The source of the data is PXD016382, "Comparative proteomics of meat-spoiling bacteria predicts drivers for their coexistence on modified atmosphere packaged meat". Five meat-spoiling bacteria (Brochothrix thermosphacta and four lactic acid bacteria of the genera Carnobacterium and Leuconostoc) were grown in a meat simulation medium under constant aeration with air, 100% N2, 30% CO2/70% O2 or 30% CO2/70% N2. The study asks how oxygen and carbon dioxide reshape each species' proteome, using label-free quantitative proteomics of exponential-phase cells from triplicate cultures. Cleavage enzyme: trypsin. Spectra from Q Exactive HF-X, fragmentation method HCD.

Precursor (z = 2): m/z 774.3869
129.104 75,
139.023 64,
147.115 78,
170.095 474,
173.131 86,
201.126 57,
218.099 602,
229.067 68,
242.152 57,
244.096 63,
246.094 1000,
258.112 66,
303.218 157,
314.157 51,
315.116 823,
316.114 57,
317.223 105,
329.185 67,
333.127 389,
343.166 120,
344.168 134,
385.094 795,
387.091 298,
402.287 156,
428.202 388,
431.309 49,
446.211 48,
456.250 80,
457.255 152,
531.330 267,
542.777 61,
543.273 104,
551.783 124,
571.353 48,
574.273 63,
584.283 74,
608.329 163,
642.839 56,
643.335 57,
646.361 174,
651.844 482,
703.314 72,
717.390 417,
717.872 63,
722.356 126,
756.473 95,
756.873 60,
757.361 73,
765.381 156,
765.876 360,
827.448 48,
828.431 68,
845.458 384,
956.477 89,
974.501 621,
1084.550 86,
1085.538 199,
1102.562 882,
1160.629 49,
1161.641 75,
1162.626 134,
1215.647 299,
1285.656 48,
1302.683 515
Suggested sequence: NMSIQEQADEVRK [99%]
Modified residues: none; Mass error: +11.8 ppm; Matched intensity: 72%; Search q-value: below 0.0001; From protein: Inosine-5'-monophosphate dehydrogenase (guaB, A0A2R8A4L3); Position in protein: 77-89; Species: Carnobacterium divergens; Precursor neutral mass: 1546.759 Da; Order taken from the database: N1-M2, Q7-A8
Marked peaks:
m/z 246.094: b2
m/z 1102.562: y9
m/z 315.116: b3-H2O
m/z 974.501: y8
m/z 218.099: a2
m/z 1302.683: y11
m/z 651.844: y11++
m/z 333.127: b3
m/z 428.202: b4-H2O
m/z 845.458: y7
m/z 765.876: prec-NH3++
m/z 1215.647: y10
m/z 531.330: y4
m/z 1085.538: y9-NH3
m/z 646.361: y5
m/z 608.329: y10++
m/z 303.218: y2
m/z 402.287: y3
m/z 765.381: prec-H2O++
m/z 551.783: y9++
m/z 543.273: y9-NH3++
m/z 173.131: internal SI-CO
m/z 1084.550: y9-H2O
m/z 147.115: y1
m/z 129.104: y1-H2O
m/z 703.314: b6
m/z 229.067: b2-NH3
m/z 828.431: y7-NH3
m/z 329.185: internal SIQ
m/z 258.112: internal QE
m/z 574.273: b5
m/z 542.777: y9-H2O++
m/z 643.335: y11-NH3++
m/z 242.152: internal IQ
m/z 201.126: internal SI
m/z 642.839: y11-H2O++
m/z 827.448: y7-H2O
m/z 446.211: b4
m/z 1285.656: y11-NH3